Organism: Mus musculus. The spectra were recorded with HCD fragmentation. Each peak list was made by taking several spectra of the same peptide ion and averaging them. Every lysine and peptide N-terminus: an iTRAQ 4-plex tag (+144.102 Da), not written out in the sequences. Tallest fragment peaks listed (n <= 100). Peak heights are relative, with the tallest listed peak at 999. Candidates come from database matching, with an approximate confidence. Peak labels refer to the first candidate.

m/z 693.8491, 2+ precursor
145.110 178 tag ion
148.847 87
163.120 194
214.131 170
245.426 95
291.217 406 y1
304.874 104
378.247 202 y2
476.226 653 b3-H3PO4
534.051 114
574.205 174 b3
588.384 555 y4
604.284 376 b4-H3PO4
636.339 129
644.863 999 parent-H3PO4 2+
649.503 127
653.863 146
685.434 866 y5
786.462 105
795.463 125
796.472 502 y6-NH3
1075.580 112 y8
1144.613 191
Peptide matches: {"S[Phospho]FDQPPLSK": "99%"}
Elemental formula: C54[13C]6H96N13[15N]2O20P
Matched intensity: 76%
Bonds covered: 6 of 8
Order taken from the database: F2-D3, P6-L7